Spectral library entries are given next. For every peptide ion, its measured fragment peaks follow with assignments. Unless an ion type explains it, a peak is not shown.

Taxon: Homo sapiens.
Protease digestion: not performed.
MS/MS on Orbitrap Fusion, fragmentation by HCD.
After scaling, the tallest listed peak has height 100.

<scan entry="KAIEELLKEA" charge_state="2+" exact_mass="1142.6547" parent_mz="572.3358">
<mass_to_charge>84.045 84.081 86.097 101.108 102.056 200.141 201.089 313.227 347.196 372.180 443.219 485.266 527.817 563.829 656.405 684.399 769.488 797.485 831.456 925.580 944.539 1015.576</mass_to_charge>
<h>7.2 100.0 28.4 6.4 5.6 6.2 30.5 5.6 12.3 15.2 5.4 5.4 15.7 5.5 5.2 15.1 5.7 27.6 5.4 8.4 7.5 10.1</h>
<ion>"imm E-H2O" "imm K-NH3" "imm L/I" "a1" "imm E" "b2" "y2-H2O" "b3" "y3" "int. IEE" "int. AIEE" "int. IEEL" "b9²⁺" "prec-NH3²⁺" "a6" "b6" "a7" "b7" "y7" "b8" "y8" "y9"</ion>
</scan>
Match confidence: 99%

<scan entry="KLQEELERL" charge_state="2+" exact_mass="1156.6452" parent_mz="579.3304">
<mass_to_charge>84.044 84.081 86.096 101.107 224.176 242.150 242.187 243.134 271.177 288.204 387.152 417.247 449.736 513.784 530.331 570.818 659.374 788.416 898.464 899.451 916.474 1029.559</mass_to_charge>
<h>6.6 77.8 19.5 7.3 8.9 8.5 9.0 6.6 8.6 14.6 7.7 14.7 7.7 7.1 17.8 19.9 24.7 41.5 14.3 17.5 100.0 68.8</h>
<ion>"imm E-H2O" "imm K-NH3" "imm L/I" "a1" "b2-H2O" "int. LQ" "b2" "int. EL" "y2-NH3" "y2" "int. QEE" "y3" "y7-H2O²⁺" "b8²⁺" "y4" "prec-NH3²⁺" "y5" "y6" "y7-H2O" "y7-NH3" "y7" "y8"</ion>
</scan>
Match confidence: 99%

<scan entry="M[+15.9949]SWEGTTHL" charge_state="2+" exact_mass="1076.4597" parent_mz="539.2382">
<mass_to_charge>84.045 86.097 104.053 110.072 132.103 159.093 235.076 251.152 269.163 528.282 530.234 657.325 843.405</mass_to_charge>
<h>13.2 62.2 8.7 100.0 9.9 13.8 12.9 10.1 14.2 17.2 13.2 17.0 14.1</h>
<ion>"imm E-H2O" "imm L/I" "imm M" "imm H" "y1" "imm W" "b2" "y2-H2O" "y2" "y5" "prec-H2O²⁺" "y6" "y7"</ion>
</scan>
Match confidence: 99%

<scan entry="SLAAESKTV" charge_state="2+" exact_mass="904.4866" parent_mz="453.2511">
<mass_to_charge>84.081 86.096 102.055 115.086 118.086 143.081 157.133 173.128 185.128 198.124 201.087 201.123 216.134 219.134 272.124 272.160 317.182 327.166 343.197 345.177 347.229 353.192 359.156 394.712 416.215 434.261 444.245 472.240 545.293 563.303 634.340 687.366 705.377 788.414</mass_to_charge>
<h>8.0 19.8 3.2 5.0 5.5 7.7 1.9 100.0 1.6 4.0 2.1 47.0 18.7 4.5 2.4 13.5 1.7 2.5 2.8 2.0 3.9 5.1 4.0 1.6 2.0 8.1 5.3 2.0 2.7 11.8 18.4 6.7 50.2 7.2</h>
<ion>"imm K-NH3" "imm L/I" "imm E" "int. AA-CO" "y1" "int. AA" "int. LA-CO" "a2" "int. LA" "int. SK-H2O" "int. AE" "b2" "int. SK" "y2" "int. AAE" "b3" "int. SKT" "int. ESK-H2O" "b4" "int. ESK" "y3" "y7²⁺" "int. AAES" "b8²⁺" "int. AESK" "y4" "prec-H2O²⁺" "b5" "y5-H2O" "y5" "y6" "b7" "y7" "b8"</ion>
</scan>
Match confidence: 99%